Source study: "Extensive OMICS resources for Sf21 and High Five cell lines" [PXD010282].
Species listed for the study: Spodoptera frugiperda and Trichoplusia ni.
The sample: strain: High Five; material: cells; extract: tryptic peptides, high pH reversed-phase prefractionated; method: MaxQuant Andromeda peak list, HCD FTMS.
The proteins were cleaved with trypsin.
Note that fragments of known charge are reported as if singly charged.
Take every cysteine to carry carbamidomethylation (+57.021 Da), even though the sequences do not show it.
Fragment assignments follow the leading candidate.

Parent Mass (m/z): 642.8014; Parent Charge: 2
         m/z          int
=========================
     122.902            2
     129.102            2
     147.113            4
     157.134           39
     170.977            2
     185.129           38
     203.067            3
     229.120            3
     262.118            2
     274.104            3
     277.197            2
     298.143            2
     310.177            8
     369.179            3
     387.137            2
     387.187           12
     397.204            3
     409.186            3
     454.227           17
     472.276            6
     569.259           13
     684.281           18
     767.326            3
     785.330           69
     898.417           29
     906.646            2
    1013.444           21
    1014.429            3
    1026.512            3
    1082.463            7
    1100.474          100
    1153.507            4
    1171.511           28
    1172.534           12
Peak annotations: y1 +K at 147.113, y2 +Y at 310.177, y3 +S at 397.204, y4 +G at 454.227, y5 +D at 569.259, y6 +D at 684.281, y7 +T at 785.330, y8 +I at 898.417, y9 +D at 1013.444, y10 +S at 1100.474, y11 +A at 1171.511, b2 +LA at 185.129, b4 +SD at 387.187, y1-H2O at 129.102, y7-H2O at 767.326, y10-H2O at 1082.463, y11-H2O at 1153.507, b4-H2O at 369.179, a2 at 157.134, int. SD at 203.067, int. DI at 229.120, int. ASD at 274.104
Top candidate: LASDITDDGSYK (confident)
Precursor error: +0.1 ppm | Intensity explained: 91% | Taxon: Trichoplusia ni | Measured neutral mass: 1283.588 Da | Order not fixed by the main ion series: none